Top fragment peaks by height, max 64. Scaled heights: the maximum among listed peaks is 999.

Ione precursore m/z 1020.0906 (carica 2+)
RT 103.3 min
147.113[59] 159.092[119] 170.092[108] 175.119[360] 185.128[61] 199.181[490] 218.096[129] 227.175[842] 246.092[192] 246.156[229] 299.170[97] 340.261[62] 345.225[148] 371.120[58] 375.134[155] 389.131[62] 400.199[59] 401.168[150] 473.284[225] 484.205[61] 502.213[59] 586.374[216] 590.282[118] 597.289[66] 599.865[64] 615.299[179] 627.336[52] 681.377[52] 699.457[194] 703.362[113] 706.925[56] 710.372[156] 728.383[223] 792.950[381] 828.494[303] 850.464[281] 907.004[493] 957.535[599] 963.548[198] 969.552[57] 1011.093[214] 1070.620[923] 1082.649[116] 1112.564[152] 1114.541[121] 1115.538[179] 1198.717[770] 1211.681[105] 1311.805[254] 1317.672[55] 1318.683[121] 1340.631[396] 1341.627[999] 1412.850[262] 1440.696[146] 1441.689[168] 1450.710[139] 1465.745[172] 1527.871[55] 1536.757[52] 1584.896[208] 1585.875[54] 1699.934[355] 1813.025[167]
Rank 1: ILIDGDTLKLEEILQVAR - very high
Mods: none
Monoisotopic mass: 2038.1674 Da
Bond coverage: 17 of 17
Protein: Histidine ammonia-lyase (hutH, Q1D6R1)
Residues: 6-23
Species: Myxococcus xanthus
Peak assignments: 175.12 -> y1, 246.16 -> y2, 345.23 -> y3, 473.28 -> y4, 586.37 -> y5, 699.46 -> y6, 828.49 -> y7, 957.54 -> y8, 1070.62 -> y9, 1198.72 -> y10, 599.87 -> y10(2+), 1311.81 -> y11, 1412.85 -> y12, 706.93 -> y12(2+), 1527.87 -> y13, 1584.90 -> y14, 792.95 -> y14(2+), 1699.93 -> y15, 850.46 -> y15(2+), 1813.03 -> y16, 907.00 -> y16(2+), 963.55 -> y17(2+), 227.18 -> b2, 340.26 -> b3, 627.34 -> b6, 728.38 -> b7, 969.55 -> b9, 1082.65 -> b10, 1211.68 -> b11, 710.37 -> b7-18, 199.18 -> a2, 1011.09 -> precursor-18(2+), 299.17 -> int. QVA, 389.13 -> int. DGDT, 401.17 -> int. IDGD

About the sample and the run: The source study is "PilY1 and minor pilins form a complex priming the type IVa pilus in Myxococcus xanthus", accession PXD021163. Source organism: Myxococcus xanthus DK 1622. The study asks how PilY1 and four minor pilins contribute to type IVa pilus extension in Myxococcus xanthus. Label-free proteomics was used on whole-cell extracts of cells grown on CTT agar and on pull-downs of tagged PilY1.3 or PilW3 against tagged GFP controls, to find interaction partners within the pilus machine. The sample: strain: DK1622 derivative. Proteins were cut into peptides with trypsin. Instrument for these spectra: Q Exactive.